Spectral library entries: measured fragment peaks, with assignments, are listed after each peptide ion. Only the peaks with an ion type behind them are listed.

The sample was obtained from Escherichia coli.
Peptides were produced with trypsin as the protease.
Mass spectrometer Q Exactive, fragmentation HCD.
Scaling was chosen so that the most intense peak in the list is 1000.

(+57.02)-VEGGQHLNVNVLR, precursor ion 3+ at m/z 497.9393
129.102  1000 = a1;
110.071  396 = imm H;
714.424  285 = y6;
827.508  228 = y7;
175.119  183 = y1;
258.144  115 = a2;
482.788  92 = y8++;
603.838  89 = y11++;
964.567  88 = y8;
501.314  86 = y4;
600.383  70 = y5;
251.150  58 = int. HL;
380.167  54 = int. GGQH;
223.155  52 = int. HL-CO;
659.354  42 = b12++;
288.203  42 = y2;
387.271  37 = y3;
286.139  37 = b2;
271.176  37 = y2-NH3;
668.359  35 = y12++;
200.139  34 = int. LN-CO;
243.108  34 = int. GGQ;
595.325  33 = y11-NH3++;
214.118  32 = int. NV;
158.092  32 = y1-NH3;
697.397  29 = y6-NH3;
228.134  21 = int. LN;
484.285  20 = y4-NH3;
115.050  19 = int. GG
Estimated confidence: 90%